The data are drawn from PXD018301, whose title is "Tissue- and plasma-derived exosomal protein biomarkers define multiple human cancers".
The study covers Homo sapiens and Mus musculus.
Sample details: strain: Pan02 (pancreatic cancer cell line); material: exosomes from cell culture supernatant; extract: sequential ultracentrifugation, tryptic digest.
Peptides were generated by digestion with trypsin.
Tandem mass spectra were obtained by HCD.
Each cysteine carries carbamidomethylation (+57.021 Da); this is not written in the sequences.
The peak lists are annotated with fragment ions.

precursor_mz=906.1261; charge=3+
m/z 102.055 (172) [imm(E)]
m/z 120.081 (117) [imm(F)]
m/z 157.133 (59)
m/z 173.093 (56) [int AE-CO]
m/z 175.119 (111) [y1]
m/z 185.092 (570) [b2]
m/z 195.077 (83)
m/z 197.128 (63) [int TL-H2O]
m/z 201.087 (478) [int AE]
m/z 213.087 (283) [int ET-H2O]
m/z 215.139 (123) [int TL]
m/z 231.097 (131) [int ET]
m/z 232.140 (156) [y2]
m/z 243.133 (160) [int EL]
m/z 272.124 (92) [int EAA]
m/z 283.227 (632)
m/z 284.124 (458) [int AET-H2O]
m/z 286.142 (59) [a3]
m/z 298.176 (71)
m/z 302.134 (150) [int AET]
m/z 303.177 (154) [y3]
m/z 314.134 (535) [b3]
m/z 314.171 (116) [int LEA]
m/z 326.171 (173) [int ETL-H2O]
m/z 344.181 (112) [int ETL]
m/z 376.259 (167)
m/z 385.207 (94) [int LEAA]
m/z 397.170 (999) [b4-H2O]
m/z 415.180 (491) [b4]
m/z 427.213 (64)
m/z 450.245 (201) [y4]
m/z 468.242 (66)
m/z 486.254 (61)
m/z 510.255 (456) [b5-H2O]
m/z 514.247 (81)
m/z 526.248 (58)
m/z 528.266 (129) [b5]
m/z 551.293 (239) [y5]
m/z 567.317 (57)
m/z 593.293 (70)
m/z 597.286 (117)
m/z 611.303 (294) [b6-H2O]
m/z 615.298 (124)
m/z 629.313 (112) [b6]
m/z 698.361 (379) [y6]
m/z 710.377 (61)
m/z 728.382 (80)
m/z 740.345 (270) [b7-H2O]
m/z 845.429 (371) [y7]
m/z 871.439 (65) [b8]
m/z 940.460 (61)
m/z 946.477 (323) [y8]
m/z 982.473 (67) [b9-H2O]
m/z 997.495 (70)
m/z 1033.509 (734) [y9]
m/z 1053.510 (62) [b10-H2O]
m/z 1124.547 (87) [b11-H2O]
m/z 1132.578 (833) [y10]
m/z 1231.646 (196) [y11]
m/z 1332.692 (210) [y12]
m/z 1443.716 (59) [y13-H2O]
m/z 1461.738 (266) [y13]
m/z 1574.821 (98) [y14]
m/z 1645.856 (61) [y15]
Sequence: [Acetyl]-AAETLTELEAAIETVVSTFFTFAGR, high, 99%
Theoretical neutral mass: 2715.3643 Da
Intensity explained: 85%
Protein: Protein S100-A13 (S100a13, P97352)
Position in protein: 2-26
Organism: Mus musculus
Measured neutral mass: 2715.356 Da
Order not fixed by the main ion series: A1-A2, E7-L8, E9-A10